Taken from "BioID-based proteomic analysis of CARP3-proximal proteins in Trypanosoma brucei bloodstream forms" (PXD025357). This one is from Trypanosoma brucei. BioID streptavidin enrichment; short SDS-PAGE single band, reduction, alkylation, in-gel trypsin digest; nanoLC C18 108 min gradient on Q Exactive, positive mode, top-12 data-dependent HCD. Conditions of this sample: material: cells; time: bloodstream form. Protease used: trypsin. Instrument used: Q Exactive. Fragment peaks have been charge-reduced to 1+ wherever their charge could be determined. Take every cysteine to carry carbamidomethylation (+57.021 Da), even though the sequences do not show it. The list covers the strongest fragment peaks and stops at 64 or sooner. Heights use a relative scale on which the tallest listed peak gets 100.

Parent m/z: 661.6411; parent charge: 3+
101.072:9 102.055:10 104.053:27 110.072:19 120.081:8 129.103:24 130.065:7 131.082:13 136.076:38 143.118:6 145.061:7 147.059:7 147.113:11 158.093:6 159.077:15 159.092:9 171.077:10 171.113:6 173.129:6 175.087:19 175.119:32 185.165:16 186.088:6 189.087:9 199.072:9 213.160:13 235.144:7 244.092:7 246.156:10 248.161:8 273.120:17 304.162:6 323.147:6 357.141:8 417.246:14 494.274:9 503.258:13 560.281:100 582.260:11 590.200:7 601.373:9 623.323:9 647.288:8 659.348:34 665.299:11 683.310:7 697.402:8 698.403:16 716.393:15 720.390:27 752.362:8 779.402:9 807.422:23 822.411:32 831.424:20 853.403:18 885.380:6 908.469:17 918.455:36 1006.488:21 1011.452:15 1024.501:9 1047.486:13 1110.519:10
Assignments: 102.055 imm. E; 110.072 imm. H; 120.081 imm. F; 136.076 imm. Y; 158.093 y1-NH3; 175.119 y1; 494.274 y4; 623.323 y5; 752.362 y6; 853.403 y7
Potential peptides:
1. NSYHEKELETEEFATR (prob. 90%)
Molecular formula: C85H127N23O32
Theoretical neutral mass: 1981.9017 Da
Taxon: Trypanosoma brucei
Stretches of unproven order: N1-E9, F13-T15